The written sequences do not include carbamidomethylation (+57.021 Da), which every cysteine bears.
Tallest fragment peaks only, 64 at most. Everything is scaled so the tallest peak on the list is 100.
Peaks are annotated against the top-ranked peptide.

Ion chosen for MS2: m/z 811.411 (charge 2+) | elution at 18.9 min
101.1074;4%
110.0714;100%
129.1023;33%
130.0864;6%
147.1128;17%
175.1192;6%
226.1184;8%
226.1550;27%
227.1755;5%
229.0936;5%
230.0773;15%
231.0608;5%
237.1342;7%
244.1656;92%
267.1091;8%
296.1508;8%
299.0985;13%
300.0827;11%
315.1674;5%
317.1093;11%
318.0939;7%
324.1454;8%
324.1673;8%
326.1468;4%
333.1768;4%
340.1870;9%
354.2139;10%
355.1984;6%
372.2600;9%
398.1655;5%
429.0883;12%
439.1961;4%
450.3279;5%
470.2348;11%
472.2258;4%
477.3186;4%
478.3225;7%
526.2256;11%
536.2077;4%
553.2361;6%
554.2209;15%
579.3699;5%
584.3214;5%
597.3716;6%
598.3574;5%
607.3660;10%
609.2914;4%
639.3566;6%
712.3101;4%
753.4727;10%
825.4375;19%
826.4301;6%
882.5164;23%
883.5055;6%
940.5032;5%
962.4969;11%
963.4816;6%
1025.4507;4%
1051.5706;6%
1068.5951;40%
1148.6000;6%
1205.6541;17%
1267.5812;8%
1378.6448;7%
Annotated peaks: 147.1128: y1 +K, 244.1656: y2 +P, 372.2600: y3 +K, 597.3716: y5 +PQ, 753.4727: y6 +R, 882.5164: y7 +E, 1068.5951: y8 +W, 1205.6541: y9 +H, 231.0608: b2 +DN(+0.98), 318.0939: b3 +S, 554.2209: b5 +VH, 1025.4507: b8 +WER, 1378.6448: b11 +PQK, 129.1023: y1-H2O, 130.0864: y1-NH3, 226.1550: y2-H2O, 1051.5706: y8-NH3, 300.0827: b3-H2O, 536.2077: b5-H2O, 553.2361: b9-NH3++, 526.2256: a5, 226.1184: int(PQ), 237.1342: int(VH), 296.1508: int(HW-CO), 324.1454: int(HW), 324.1673: int(SVH), 354.2139: int(PQK), 439.1961: int(N(+0.98)SVH), 609.2914: int(HWER), 101.1074: K immonium, 110.0714: H immonium
Proposed peptide: DN(+0.98)SVHWERPQKPK [highly likely, 95%]; else DNSVHWERPQKPK selected as M+1 [less likely, 5%]
The extra dalton could be deamidation or an isotope peak.
Monoisotopic mass: 1620.8009 Da
Organism: Homo sapiens
Precursor neutral mass: 1620.807 Da
Residues whose order the peaks leave open: D1-N2, P9-Q10

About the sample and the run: Taxon: Homo sapiens. The protease here was trypsin. Fragmented using HCD.